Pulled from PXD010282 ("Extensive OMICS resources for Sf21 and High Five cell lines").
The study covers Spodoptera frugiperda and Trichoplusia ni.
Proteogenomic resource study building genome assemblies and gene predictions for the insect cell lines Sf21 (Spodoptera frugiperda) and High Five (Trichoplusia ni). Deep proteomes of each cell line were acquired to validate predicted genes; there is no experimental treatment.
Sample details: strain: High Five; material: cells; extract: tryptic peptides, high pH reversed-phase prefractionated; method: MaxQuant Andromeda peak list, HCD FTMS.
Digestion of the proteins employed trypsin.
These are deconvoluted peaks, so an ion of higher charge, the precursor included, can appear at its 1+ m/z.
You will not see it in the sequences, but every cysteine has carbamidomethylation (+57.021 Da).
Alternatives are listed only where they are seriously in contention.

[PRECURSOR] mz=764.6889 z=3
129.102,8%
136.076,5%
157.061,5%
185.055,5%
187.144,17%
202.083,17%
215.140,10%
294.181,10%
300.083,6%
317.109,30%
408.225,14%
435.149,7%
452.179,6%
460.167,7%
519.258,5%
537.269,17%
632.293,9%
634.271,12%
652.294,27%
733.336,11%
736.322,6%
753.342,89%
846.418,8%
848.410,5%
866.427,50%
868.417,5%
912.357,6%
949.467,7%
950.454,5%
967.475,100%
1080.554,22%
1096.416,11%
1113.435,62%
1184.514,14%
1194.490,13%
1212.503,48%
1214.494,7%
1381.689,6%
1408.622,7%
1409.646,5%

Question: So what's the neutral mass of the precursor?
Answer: The m/z less the proton mass (1.00728), all multiplied by 3, is 2291.045 Da.

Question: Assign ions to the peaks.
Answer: 294.181 y2 +FK | 408.225 y3 +N | 537.269 y4 +E | 652.294 y5 +D | 753.342 y6 +T | 866.427 y7 +L | 967.475 y8 +T | 1080.554 y9 +I | 1381.689 y12 +SDV | 202.083 b2 +SN | 317.109 b3 +D | 1113.435 b10 | 1212.503 b11 +V | 129.102 y1-18 | 519.258 y4-18 | 736.322 y6-17 | 848.410 y7-18 | 949.467 y8-18 | 950.454 y8-17 | 185.055 b2-17 | 300.083 b3-17 | 1096.416 b10-17 | 1194.490 b11-18 | 1408.622 b13-18 | 1184.514 a11 | 187.144 int IT-28 | 215.140 int IT | 460.167 int TDEN | 136.076 immonium Y

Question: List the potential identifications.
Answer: SNDYTSDKSDVITLTDENFK [99%]

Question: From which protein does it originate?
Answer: protein disulfide-isomerase (LOC113496778, A0A7E5VUT9, Trichoplusia ni), residues 141 to 160.

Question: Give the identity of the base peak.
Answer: mz=967.475; ion=y8; description=the last 8 residues (TLTDENFK), charge 1+